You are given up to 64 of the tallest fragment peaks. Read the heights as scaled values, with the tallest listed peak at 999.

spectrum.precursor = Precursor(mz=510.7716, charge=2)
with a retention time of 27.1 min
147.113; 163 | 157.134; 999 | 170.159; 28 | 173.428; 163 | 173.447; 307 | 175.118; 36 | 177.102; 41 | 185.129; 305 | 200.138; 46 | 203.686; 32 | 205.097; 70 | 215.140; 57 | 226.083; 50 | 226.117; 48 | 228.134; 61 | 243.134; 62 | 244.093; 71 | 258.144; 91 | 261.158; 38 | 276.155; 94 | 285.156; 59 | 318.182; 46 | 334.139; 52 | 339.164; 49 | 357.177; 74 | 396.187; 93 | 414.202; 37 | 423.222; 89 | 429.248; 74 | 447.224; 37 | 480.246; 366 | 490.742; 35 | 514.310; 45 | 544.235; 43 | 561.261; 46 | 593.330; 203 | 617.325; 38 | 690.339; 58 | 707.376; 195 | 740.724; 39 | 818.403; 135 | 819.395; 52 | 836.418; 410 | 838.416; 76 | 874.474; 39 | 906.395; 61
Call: ALENLGFEK
Confidence in the match: confident, 99%
Calculated mass: 1019.5288 Da
Precursor mass error: -0.1 ppm
Intensity explained: 75%
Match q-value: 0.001
Protein match: Ribonucleoside-diphosphate reductase subunit beta (nrdF, Q184I6)
Species: Clostridioides difficile
Residues whose order the peaks leave open: A1-L2
Ions assigned: {"a2": 157.134, "y7": 836.418, "y4": 480.246, "b2": 185.129, "y5": 593.330, "y6": 707.376, "y1": 147.113, "y7-H2O": 818.403, "y2": 276.155, "y2-H2O": 258.144, "y3": 423.222, "int LEN": 357.177, "int EN": 244.093, "int GF": 205.097, "int LE": 243.134, "int NL": 228.134, "int NLG": 285.156, "y6-NH3": 690.339, "int LE-CO": 215.140, "y7-NH3": 819.395, "int GFE": 334.139, "int EN-H2O": 226.083, "int NL-CO": 200.138, "int LGF": 318.182, "int GF-CO": 177.102, "int ENLG": 414.202, "int LGFE": 447.224}

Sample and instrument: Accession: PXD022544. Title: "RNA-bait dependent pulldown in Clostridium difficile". organism=Clostridioides difficile 630. Digestion was done with trypsin. Acquired on Orbitrap Fusion with HCD.